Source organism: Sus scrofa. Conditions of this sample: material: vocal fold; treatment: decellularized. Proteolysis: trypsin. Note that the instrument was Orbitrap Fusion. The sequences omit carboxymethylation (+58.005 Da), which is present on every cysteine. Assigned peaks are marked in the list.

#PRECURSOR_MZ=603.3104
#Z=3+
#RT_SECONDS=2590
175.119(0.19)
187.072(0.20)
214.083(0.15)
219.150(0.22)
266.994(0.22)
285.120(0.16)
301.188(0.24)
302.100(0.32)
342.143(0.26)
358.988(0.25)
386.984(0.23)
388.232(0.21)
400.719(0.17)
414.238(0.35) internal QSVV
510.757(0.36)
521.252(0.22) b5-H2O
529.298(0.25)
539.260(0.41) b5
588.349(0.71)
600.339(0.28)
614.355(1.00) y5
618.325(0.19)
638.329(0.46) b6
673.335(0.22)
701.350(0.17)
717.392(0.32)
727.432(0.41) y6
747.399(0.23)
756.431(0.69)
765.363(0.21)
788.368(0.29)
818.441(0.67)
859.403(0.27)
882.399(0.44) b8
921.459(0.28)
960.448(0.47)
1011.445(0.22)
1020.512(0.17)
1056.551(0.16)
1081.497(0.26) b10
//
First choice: HSQSVVEDAQLPLEQK
Match confidence: 90%
PTMs: none
Elemental formula: C77H126N22O28
Calculated monoisotopic mass: 1806.9112 Da
Intensity explained: 28%
Backbone bonds with an ion: 5 of 15
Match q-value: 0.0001
Order not fixed by the main ion series: H1-V5, E7-D8, A9-Q10, P12-K16